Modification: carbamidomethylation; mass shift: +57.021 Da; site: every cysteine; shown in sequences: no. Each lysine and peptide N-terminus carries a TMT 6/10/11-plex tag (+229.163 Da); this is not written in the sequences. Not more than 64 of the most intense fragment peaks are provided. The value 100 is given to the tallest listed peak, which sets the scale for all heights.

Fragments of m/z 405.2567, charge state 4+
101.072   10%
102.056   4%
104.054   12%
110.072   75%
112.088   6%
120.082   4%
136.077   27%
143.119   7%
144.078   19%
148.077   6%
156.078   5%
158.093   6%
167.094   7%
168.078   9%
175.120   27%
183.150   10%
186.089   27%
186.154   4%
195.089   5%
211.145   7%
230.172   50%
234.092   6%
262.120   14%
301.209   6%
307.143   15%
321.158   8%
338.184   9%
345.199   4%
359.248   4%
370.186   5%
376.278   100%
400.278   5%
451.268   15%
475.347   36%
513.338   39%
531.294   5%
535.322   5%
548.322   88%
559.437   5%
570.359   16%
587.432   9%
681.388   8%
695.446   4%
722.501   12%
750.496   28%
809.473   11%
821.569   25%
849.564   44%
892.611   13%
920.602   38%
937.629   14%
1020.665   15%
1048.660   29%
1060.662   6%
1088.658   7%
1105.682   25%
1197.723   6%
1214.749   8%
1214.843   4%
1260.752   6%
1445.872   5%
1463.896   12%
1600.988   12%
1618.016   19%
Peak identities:
y1 +K	376.278
y2 +H	513.338
y3 +G	570.359
b1 +K	587.432
b2 +Y	750.496
b3 +V	849.564
b4 +A	920.602
b5 +Q	1048.660
b6 +G	1105.682
y1-17	359.248
y4-17	681.388
b6-17	1088.658
a1	559.437
a2	722.501
a3	821.569
a4	892.611
a5	1020.665
prec	1618.016
int(QG-28)	158.093
int(GH-28)	167.094
int(QG)	186.089
int(GH)	195.089
imm. Q	101.072
imm. H	110.072
imm. Y	136.077
cleaved tag	230.172
Top hit: KYVAQGHK (very strong)
Elemental formula: C66[13C]12H127N16[15N]3O17
Precursor mass error: +0.4 ppm
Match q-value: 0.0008
Order taken from the database: none

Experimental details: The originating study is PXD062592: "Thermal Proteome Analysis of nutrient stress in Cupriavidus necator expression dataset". The specimen is from Cupriavidus necator H16. The study examines how Cupriavidus necator H16 responds to nitrogen limitation, which induces PHA bioplastic production. Cells were grown 48 h in minimal gluconate medium with full or limited ammonium. They were compared by expression proteomics and by TMT-labelled thermal proteome profiling of intact cells across a heat gradient. Proteins were subjected to digestion with trypsin. Recorded on Q Exactive. The peak lists were processed by MaxQuant, which moves fragments of known charge to their 1+ m/z.